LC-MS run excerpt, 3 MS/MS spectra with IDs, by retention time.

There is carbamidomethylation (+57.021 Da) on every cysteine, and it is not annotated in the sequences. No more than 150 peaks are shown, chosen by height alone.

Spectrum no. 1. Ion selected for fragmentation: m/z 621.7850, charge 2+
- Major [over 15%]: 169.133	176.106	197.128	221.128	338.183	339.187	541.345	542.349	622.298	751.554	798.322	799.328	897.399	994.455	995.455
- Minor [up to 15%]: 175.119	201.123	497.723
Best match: FTPVSEEDYR - 0.99
Modifications: none
Theoretical neutral mass: 1241.5564 Da
Error: -0.8 ppm
Matched intensity: 72%
Cleavages seen: 5 of 9
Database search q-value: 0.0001
Protein: Phosphoserine phosphatase (PA4960, Q9HUK5)
Peak annotations:
175.119,y1
338.183,y2
798.322,y6
897.399,y7
994.455,y8
497.723,y8(2+)
221.128,a2
169.133,internal PV-28
197.128,internal PV
339.187,y2 13C
799.328,y6 13C
995.455,y8 13C

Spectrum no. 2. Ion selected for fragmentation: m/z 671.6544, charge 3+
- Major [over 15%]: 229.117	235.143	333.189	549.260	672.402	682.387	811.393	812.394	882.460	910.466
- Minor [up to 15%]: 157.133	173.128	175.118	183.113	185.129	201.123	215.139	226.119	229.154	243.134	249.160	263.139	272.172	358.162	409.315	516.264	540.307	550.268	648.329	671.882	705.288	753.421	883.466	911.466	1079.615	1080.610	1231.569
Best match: IDPQYSNDAVVYVTDASR - 0.90
Modifications: none
Theoretical neutral mass: 2011.9487 Da
Error: -3.6 ppm
Matched intensity: 45%
Cleavages seen: 7 of 17
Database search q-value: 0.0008
Protein: Methionine synthase (metH, Q9I2Q2)
Peak annotations:
175.118,y1
333.189,y3
549.260,y5
648.329,y6
811.393,y7
910.466,y8
229.117,b2
201.123,a2
226.119,internal PQ
235.143,internal VY-28
263.139,internal VY
812.394,y7 13C
911.466,y8 13C

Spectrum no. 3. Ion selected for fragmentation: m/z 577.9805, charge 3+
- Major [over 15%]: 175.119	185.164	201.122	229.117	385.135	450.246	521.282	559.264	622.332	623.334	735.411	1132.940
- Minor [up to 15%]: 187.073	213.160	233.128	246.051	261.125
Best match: VISVGPDDTLLTAFQR - 0.90
Modifications: none
Theoretical neutral mass: 1730.9203 Da
Error: -0.4 ppm
Matched intensity: 78%
Cleavages seen: 6 of 15
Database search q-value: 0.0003
Protein: Cysteine synthase B (PA0399, Q9I6A1)
Peak annotations:
175.119,y1
450.246,y3
521.282,y4
622.332,y5
735.411,y6
213.160,b2
185.164,a2
201.122,internal IS
385.135,internal GPDD
623.334,y5 13C

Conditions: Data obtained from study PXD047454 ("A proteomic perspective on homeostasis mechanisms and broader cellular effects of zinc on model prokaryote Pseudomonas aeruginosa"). Sample source (organism): Pseudomonas aeruginosa PAO1. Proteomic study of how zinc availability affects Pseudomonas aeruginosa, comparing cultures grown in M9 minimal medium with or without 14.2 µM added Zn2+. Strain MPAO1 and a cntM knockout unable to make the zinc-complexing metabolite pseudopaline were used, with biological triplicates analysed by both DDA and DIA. Recorded for this sample: material: cells; medium: M9 minimal medium; time: 16 h (mid-log phase). Protein digestion was performed with trypsin. The mass spectrometer was Q Exactive.